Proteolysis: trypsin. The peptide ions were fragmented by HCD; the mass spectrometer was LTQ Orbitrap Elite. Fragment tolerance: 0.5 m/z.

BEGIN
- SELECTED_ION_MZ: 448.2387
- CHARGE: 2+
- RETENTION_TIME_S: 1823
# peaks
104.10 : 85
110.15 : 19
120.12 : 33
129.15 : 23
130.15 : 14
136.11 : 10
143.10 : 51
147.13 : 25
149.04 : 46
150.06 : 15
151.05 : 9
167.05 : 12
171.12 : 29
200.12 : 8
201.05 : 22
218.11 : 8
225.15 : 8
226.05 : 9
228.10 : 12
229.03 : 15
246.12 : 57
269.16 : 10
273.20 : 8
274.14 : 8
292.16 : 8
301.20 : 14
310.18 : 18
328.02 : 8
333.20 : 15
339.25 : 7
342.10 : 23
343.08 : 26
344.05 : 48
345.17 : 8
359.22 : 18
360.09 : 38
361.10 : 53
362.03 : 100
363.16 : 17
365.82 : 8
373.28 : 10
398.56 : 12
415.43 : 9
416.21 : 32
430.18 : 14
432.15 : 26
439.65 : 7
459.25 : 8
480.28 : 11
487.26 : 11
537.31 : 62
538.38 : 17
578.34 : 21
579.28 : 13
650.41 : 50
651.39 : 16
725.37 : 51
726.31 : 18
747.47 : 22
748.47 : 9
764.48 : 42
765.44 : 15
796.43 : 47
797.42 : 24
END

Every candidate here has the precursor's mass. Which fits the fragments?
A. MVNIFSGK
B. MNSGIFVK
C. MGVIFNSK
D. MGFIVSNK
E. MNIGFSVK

Candidate E. Number of matched b and y ions: 4 for A, 5 for B, 2 for C, 2 for D and 10 for E.

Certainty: 99%
Interpreted peaks:
  147.13 y1
  333.20 y3
  480.28 y4
  537.31 y5
  269.16 y5++
  650.41 y6
  764.48 y7
  359.22 b3
  416.21 b4
  129.15 y1-H2O
  228.10 b2-H2O
  229.03 b2-NH3
  342.10 b3-NH3
  218.11 a2
  246.12 b2 or y2
  120.12 imm F
  538.38 y5 M+1
  651.39 y6 M+1
  765.44 y7 M+1